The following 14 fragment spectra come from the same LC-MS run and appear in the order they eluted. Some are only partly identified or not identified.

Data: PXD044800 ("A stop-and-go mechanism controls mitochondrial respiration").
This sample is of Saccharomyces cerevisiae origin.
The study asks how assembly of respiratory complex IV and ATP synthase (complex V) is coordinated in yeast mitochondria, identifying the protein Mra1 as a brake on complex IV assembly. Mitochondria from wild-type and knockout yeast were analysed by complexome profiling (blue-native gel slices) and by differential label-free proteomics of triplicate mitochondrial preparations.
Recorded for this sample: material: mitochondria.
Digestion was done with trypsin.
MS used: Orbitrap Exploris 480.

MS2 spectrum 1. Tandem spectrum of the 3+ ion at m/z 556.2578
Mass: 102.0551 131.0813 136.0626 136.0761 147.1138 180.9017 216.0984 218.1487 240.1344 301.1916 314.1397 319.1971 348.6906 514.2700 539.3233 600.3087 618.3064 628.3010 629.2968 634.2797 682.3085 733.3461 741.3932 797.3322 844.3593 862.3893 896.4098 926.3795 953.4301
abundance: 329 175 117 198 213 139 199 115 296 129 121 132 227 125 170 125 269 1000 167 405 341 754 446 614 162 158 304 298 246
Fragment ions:
- 147.1138: y1 +K
- 218.1487: y2 +A
- 319.1971: y3 +T
- 682.3085: y6 +SEM(+15.99)
- 797.3322: y7 +D
- 926.3795: y8 +E
- 514.2700: b5
- 628.3010: b6 +N
- 741.3932: b7 +L
- 301.1916: y3-H2O
- 618.3064: y6-CH4SO
- 240.1344: b2-NH3
- 600.3087: a6
- 102.0551: imm. E
Interpretation: AK(+57.02)EAGNLEDSEM(+15.99)TAK (prob. 0.45) or (+57.02)-AKEAGNLEDSEM(+15.99)TAK (prob. 0.25)
These differ only in where the modification sits.
Precursor neutral mass: 1665.752 Da

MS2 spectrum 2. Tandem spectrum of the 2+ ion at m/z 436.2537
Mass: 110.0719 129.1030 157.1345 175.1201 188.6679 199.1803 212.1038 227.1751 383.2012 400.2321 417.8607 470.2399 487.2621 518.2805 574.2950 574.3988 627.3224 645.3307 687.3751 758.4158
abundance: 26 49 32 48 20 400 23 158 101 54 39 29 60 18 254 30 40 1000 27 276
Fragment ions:
- 400.2321: y3 +PNR(+14.02)
- 487.2621: y4 +S
- 574.2950: y5 +S
- 645.3307: y6 +A
- 758.4158: y7 +L
- 227.1751: b2 +IL
- 383.2012: y3-NH3
- 470.2399: y4-NH3
- 627.3224: y6-H2O
- 199.1803: a2
- 212.1038: PN internal
Interpretation: ILASSPNR(+14.02) (prob. 0.45)
Precursor neutral mass: 870.493 Da

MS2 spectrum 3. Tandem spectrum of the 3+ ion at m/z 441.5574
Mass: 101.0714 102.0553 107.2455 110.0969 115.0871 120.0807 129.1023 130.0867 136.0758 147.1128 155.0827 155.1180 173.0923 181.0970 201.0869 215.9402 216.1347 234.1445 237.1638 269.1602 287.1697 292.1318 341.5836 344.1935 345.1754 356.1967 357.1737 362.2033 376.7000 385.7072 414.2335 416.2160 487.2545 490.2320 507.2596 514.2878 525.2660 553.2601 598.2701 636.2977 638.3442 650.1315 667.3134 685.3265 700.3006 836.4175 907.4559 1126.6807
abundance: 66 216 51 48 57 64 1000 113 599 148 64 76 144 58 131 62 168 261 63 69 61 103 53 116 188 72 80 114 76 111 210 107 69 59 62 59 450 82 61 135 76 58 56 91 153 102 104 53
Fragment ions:
- 147.1128: y1 +K
- 234.1445: y2 +S
- 362.2033: y3 +Q
- 525.2660: y4 +Y
- 638.3442: y5 +L
- 836.4175: y7 +E(-18.01)S
- 907.4559: y8 +A
- 216.1347: b2 +SK
- 287.1697: b3 +A
- 416.2160: b4 +E
- 487.2545: b5 +A
- 685.3265: b7 +E(-18.01)S
- 129.1023: y1-H2O
- 130.0867: y1-NH3
- 344.1935: y3-H2O
- 345.1754: y3-NH3
- 173.0923: y3-NH3^2+
- 507.2596: y4-H2O
- 269.1602: b3-H2O
- 667.3134: b7-H2O
- 201.0869: AE internal
- 292.1318: YQ internal
- 101.0714: imm. Q
- 102.0553: imm. E
- 136.0758: imm. Y
Interpretation: SKAEAE(-18.01)SLYQSK (prob. 0.50) or SKAEAES(-18.01)LYQSK (prob. 0.40)
These differ only in where the modification sits.
Precursor neutral mass: 1321.650 Da

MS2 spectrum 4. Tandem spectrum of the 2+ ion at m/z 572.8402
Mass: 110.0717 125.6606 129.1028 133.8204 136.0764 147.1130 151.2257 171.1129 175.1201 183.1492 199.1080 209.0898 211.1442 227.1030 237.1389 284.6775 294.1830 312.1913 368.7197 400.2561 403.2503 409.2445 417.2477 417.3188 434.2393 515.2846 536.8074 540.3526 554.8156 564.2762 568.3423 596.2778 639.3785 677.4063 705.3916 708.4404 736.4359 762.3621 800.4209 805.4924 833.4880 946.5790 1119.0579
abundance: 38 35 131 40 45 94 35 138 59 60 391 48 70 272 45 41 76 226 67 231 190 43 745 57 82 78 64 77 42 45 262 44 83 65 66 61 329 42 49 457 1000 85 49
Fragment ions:
- 147.1130: y1 +K
- 400.2561: y3 +PK(+27.99)
- 568.3423: y5 +PA
- 284.6775: y5^2+
- 639.3785: y6 +A
- 736.4359: y7 +P
- 368.7197: y7^2+
- 833.4880: y8 +P
- 417.2477: y8^2+
- 946.5790: y9 +L
- 199.1080: b2 +TP
- 312.1913: b3 +L
- 409.2445: b4 +P
- 129.1028: y1-H2O
- 294.1830: b3-H2O
- 171.1129: a2
- 183.1492: PL-CO internal
- 211.1442: PL internal
- 434.2393: PPAPA internal
Interpretation: TPLPPAPAPK(+27.99)K (prob. 0.90)
Precursor neutral mass: 1143.666 Da | Residues whose order the peaks leave open: T1-P2, P7-A8, P9-K10

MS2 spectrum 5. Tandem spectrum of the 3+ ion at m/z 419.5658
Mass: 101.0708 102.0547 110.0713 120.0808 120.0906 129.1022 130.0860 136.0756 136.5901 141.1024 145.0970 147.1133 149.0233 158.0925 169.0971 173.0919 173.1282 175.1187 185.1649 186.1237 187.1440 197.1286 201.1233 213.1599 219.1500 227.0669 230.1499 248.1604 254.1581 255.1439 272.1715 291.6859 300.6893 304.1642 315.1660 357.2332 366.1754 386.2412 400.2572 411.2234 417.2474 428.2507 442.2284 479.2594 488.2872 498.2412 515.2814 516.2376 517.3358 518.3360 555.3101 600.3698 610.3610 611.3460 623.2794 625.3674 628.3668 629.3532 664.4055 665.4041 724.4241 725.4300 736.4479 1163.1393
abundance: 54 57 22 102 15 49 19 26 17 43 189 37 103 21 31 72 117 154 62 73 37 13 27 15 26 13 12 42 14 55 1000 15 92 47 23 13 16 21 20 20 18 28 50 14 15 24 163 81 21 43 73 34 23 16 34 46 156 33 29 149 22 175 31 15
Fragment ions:
- 175.1187: y1 +R
- 272.1715: y2 +P
- 136.5901: y2^2+
- 516.2376: y4 +ED
- 315.1660: y5^2+ +I
- 201.1233: b2 +TV
- 386.2412: b3 +K(+57.02)
- 515.2814: b4 +E
- 628.3668: b5 +L
- 158.0925: y1-NH3
- 255.1439: y2-NH3
- 610.3610: b5-H2O
- 724.4241: b6-NH3
- 173.1282: a2
- 600.3698: a5
- 428.2507: K(+57.02)EL internal
- 102.0547: imm. E
Interpretation: TVK(+57.02)ELIEDPR (prob. 0.70)
Precursor neutral mass: 1255.676 Da

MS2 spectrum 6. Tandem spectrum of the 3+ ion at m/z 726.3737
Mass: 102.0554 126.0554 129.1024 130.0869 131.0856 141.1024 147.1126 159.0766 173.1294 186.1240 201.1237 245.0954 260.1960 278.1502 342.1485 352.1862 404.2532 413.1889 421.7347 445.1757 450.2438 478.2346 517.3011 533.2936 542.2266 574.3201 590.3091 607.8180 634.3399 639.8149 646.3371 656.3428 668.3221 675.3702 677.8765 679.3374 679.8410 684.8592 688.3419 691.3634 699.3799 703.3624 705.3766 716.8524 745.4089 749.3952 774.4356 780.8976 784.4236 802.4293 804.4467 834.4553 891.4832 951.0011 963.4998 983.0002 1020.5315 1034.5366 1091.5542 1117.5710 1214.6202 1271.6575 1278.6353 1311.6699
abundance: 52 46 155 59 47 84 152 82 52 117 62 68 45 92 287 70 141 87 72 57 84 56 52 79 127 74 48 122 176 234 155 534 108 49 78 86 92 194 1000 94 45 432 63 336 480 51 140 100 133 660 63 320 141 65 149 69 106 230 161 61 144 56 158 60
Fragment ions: none made
Interpretation: unknown
Precursor neutral mass: 2176.099 Da

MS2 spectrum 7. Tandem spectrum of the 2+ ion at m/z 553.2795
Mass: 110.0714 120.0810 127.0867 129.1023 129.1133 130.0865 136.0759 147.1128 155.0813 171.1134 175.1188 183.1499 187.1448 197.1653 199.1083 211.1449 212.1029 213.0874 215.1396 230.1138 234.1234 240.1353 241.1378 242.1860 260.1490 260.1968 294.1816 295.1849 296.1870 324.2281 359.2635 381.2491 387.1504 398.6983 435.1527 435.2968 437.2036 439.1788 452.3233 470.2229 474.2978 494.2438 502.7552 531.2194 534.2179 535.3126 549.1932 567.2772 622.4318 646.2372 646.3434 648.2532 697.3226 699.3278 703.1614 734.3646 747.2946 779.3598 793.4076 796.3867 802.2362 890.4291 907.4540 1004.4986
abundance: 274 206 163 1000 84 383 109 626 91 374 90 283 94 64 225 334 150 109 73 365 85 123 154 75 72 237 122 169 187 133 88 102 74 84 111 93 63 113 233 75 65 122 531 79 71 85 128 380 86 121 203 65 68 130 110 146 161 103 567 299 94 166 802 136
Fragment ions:
- 147.1128: y1 +K
- 260.1968: y2 +L
- 359.2635: y3 +V
- 474.2978: y4 +D
- 646.3434: y5 +D(+57.02)
- 793.4076: y6 +F
- 907.4540: y7 +N
- 1004.4986: y8 +P
- 502.7552: y8^2+
- 199.1083: b2 +TP
- 747.2946: b6
- 129.1023: y1-H2O
- 130.0865: y1-NH3
- 242.1860: y2-H2O
- 890.4291: y7-NH3
- 494.2438: y8-NH3^2+
- 171.1134: a2
- 212.1029: PN internal
- 387.1504: D(+57.02)DV internal
- 435.1527: FD(+57.02)D internal
- 531.2194: PNFD(+57.02) internal
- 534.2179: FD(+57.02)DV internal
- 549.1932: NFD(+57.02)D internal
- 120.0810: imm. F
Interpretation: TPNFD(+57.02)DVLK (prob. 0.65) or TPNFDD(+57.02)VLK (prob. 0.10)
These differ only in where the modification sits.
Precursor neutral mass: 1104.544 Da

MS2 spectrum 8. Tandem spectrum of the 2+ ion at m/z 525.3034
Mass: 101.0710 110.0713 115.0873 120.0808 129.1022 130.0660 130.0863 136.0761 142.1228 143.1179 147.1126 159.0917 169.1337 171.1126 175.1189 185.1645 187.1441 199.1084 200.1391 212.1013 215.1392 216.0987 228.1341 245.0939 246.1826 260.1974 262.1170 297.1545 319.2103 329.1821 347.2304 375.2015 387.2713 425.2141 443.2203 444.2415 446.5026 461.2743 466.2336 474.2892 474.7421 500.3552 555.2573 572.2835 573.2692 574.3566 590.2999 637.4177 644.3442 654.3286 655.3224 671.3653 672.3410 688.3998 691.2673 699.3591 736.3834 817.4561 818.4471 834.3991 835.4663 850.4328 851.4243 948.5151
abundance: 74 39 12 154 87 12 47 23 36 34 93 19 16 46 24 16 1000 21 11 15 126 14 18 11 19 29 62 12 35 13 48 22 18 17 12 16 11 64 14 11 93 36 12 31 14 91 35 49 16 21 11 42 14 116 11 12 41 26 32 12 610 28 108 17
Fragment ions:
- 147.1126: y1 +K
- 246.1826: y2 +V
- 347.2304: y3 +T
- 461.2743: y4 +N
- 574.3566: y5 +L
- 688.3998: y6 +N
- 835.4663: y7 +F
- 215.1392: b2 +TI
- 129.1022: y1-H2O
- 130.0863: y1-NH3
- 444.2415: y4-NH3
- 671.3653: y6-NH3
- 817.4561: y7-H2O
- 818.4471: y7-NH3
- 187.1441: a2
- 200.1391: NL-CO internal
- 216.0987: NT internal
- 228.1341: NL internal
- 262.1170: FN internal
- 329.1821: LNT internal
- 375.2015: IFN internal
- 120.0808: imm. F
Interpretation: TIFNLNTVK (prob. 0.99)
Precursor neutral mass: 1048.592 Da | Residues whose order the peaks leave open: T1-I2

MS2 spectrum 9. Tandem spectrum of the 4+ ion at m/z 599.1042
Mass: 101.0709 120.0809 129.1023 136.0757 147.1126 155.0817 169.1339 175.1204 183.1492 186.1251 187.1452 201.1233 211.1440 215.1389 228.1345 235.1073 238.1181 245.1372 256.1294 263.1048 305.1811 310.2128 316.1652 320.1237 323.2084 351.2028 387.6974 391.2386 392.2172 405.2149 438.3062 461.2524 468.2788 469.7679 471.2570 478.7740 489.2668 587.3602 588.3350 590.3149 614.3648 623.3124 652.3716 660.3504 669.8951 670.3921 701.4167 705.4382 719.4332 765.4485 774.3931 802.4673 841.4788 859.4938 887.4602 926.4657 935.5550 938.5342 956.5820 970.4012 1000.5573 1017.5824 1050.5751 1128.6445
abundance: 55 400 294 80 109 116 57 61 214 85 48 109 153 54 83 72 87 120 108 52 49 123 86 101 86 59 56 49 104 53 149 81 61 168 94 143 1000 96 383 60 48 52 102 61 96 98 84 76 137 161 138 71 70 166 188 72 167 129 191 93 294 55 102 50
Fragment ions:
- 147.1126: y1 +K
- 305.1811: y3 +GT
- 392.2172: y4 +S
- 489.2668: y5 +P
- 245.1372: y5^2+
- 588.3350: y6 +V
- 701.4167: y7 +I
- 802.4673: y8 +T
- 859.4938: y9 +G
- 478.7740: y10^2+ +P
- 461.2524: b3 +FK(+57.02)Q
- 660.3504: b5 +AQ
- 774.3931: b6 +N
- 387.6974: b6^2+
- 887.4602: b7 +I
- 1000.5573: b8 +I
- 1128.6445: b9 +K
- 669.8951: b11^2+ +PI
- 719.4332: b12^2+ +V
- 129.1023: y1-H2O
- 471.2570: y5-H2O
- 841.4788: y9-H2O
- 938.5342: y10-H2O
- 469.7679: y10-H2O^2+
- 316.1652: b2-NH3
- 155.0817: PG internal
- 183.1492: PI-CO internal
- 187.1452: TI-CO internal
- 211.1440: PI internal
- 215.1389: TI internal
- 228.1345: NI internal
- 238.1181: PGT-H2O internal
- 256.1294: PGT internal
- 310.2128: PIV internal
- 438.3062: KPIV internal
- 468.2788: PGTIV internal
- 101.0709: imm. Q
- 120.0809: imm. F
- 670.3921: b11^2+ M+1
Interpretation: FK(+57.02)QAQNIIKPIVPGTIVPSGTK (prob. 0.40) or (+57.02)-FKQAQNIIKPIVPGTIVPSGTK (prob. 0.35)
These differ only in where the modification sits.
Precursor neutral mass: 2392.388 Da

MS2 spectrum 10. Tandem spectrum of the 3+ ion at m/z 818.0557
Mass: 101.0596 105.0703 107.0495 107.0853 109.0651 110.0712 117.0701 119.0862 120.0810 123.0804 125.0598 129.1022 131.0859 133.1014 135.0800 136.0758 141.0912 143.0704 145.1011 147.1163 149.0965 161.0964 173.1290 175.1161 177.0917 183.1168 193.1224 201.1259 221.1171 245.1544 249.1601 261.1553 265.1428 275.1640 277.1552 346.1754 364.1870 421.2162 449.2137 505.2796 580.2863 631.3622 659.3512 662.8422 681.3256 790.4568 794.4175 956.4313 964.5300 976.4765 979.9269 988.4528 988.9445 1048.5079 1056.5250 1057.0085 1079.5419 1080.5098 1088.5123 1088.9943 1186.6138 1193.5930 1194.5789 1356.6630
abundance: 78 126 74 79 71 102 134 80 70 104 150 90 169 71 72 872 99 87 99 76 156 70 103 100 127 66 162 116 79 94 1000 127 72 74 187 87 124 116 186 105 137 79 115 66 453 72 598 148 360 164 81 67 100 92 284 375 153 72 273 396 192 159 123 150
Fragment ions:
- 175.1161: y1 +R
- 580.2863: y4 +NYQ
- 681.3256: y5 +T
- 794.4175: y6 +L
- 964.5300: y8 +GI
- 1079.5419: y9 +N(+0.98)
- 1193.5930: y10 +N
- 1356.6630: y11 +Y
- 988.4528: y16^2+
- 1088.5123: y18^2+ +SL
- 277.1552: b2 +YI
- 364.1870: b3 +S
- 449.2137: y3-NH3
- 979.9269: y16-NH3^2+
- 346.1754: b3-H2O
- 249.1601: a2
- 173.1290: IS-CO internal
- 201.1259: IS internal
- 136.0758: imm. Y
Interpretation: YISLNDM(+15.99)DKYNN(+0.98)GILTNYQR (prob. 0.98)
Precursor neutral mass: 2451.145 Da | Residues whose order the peaks leave open: Y1-I2, N5-K9, G13-I14, N17-Q19

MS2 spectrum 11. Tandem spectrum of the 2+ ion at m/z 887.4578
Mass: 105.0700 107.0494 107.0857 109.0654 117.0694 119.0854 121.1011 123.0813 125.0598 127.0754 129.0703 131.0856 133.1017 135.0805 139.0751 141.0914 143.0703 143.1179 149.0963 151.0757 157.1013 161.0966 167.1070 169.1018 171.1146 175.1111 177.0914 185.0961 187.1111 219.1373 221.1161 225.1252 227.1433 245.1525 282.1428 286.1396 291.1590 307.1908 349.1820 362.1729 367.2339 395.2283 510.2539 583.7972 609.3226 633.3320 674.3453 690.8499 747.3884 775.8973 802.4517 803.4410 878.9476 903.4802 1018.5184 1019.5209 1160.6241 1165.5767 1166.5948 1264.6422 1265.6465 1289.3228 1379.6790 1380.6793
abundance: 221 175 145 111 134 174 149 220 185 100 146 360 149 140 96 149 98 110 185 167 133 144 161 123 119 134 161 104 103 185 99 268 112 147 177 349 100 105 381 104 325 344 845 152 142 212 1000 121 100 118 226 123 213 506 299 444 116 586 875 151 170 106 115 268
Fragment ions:
- 349.1820: y3 +SSR
- 674.3453: y6 +PLD
- 802.4517: y7 +K
- 903.4802: y8 +T
- 1018.5184: y9 +D
- 1165.5767: y10 +F
- 1264.6422: y11 +V
- 1379.6790: y12 +D
- 225.1252: b2 +LE(-18.01)
- 282.1428: b3 +G
- 395.2283: b4 +I
- 510.2539: b5 +D
- 609.3226: b6 +V
- 367.2339: a4
- 878.9476: parent-NH3^2+
- 286.1396: GID internal
- 362.1729: DVF internal
- 1265.6465: y11 M+1
Interpretation: LE(-18.01)GIDVFDTKPLDSSR (prob. 0.85)
Precursor neutral mass: 1772.901 Da | Residues whose order the peaks leave open: L1-E2, P11-D13, S14-R16

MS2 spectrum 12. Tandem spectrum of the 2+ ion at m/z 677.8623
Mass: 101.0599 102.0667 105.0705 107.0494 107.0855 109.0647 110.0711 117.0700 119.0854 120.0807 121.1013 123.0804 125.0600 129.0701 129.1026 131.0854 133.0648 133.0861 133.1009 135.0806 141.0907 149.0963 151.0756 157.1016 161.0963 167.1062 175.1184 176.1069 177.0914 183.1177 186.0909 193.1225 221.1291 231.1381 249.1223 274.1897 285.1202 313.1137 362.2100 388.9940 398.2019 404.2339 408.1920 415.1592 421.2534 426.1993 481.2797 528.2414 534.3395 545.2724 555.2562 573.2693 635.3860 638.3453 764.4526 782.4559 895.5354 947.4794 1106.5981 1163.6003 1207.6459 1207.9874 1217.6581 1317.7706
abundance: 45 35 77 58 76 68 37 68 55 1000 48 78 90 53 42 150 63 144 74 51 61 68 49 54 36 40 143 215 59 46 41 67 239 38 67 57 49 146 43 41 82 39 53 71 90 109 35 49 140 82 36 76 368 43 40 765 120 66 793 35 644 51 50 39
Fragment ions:
- 175.1184: y1 +R
- 274.1897: y2 +V
- 421.2534: y3 +F
- 534.3395: y4 +L
- 635.3860: y5 +T
- 782.4559: y6 +F
- 895.5354: y7 +L
- 1106.5981: y10 +D(-18.01)GG
- 1207.6459: y11 +T
- 249.1223: b2 +FT
- 573.2693: b6
- 404.2339: y3-NH3
- 764.4526: y6-H2O
- 555.2562: b6-H2O
- 221.1291: a2
- 545.2724: a6
- 313.1137: TD(-18.01)GG internal
- 362.2100: LFT internal
- 120.0807: imm. F
Interpretation: FTD(-18.01)GGLFTLFVR (prob. 0.85)
Precursor neutral mass: 1353.710 Da | Residues whose order the peaks leave open: D3-G5

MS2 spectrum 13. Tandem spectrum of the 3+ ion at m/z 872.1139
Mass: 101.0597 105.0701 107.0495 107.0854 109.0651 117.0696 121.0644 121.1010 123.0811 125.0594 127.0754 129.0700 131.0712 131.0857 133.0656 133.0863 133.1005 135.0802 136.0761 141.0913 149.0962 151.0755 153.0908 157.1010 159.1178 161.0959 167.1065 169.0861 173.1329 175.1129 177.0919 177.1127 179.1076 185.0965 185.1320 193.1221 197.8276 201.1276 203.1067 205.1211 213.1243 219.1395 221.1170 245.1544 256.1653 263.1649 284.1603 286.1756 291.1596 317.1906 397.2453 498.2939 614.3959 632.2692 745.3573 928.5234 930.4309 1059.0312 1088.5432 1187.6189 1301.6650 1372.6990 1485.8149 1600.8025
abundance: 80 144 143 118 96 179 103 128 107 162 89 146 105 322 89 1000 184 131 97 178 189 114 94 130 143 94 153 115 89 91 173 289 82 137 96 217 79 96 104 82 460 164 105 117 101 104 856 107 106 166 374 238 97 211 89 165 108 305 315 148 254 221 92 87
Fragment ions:
- 317.1906: y3 +AAR
- 614.3959: y6 +ALI
- 928.5234: y9 +NEA
- 1088.5432: y10 +C(+57.02)
- 1187.6189: y11 +V
- 1301.6650: y12 +N
- 1372.6990: y13 +A
- 1600.8025: y15 +DI
- 1059.0312: y21^2+
- 213.1243: b2 +(+27.99)-LA
- 284.1603: b3 +A
- 397.2453: b4 +L
- 498.2939: b5 +T
- 185.1320: a2
- 256.1653: a3
- 286.1756: ALT internal
Interpretation: (+27.99)-LAALTPGFSGADIANVC(+57.02)NEAALIAAR (prob. 0.40)
Precursor neutral mass: 2613.320 Da

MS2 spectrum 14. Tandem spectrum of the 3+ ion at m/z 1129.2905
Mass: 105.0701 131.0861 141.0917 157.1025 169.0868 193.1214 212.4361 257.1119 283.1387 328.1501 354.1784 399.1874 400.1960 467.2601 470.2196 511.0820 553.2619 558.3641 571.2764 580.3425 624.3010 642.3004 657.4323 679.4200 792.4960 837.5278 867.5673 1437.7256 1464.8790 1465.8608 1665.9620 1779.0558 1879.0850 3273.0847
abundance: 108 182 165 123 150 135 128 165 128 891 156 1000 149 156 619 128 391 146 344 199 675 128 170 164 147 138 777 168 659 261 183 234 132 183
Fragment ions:
- 558.3641: y5
- 657.4323: y6 +V
- 867.5673: y8 +PI
- 1464.8790: y14
- 1665.9620: y16 +SN
- 1779.0558: y17 +I
- 257.1119: b2 +(+27.99)-DL
- 328.1501: b3 +A
- 399.1874: b4 +A
- 470.2196: b5 +A
- 571.2764: b6 +T
- 642.3004: b7 +A
- 553.2619: b6-H2O
- 624.3010: b7-H2O
- 283.1387: APN internal
- 354.1784: APNA internal
- 467.2601: PNAAI internal
- 580.3425: PNAAIL internal
Interpretation: (+27.99)-DLAAATAESAPNAAILVISNPVNSTVPIVAQVLK (prob. 0.40)
Precursor neutral mass: 3384.850 Da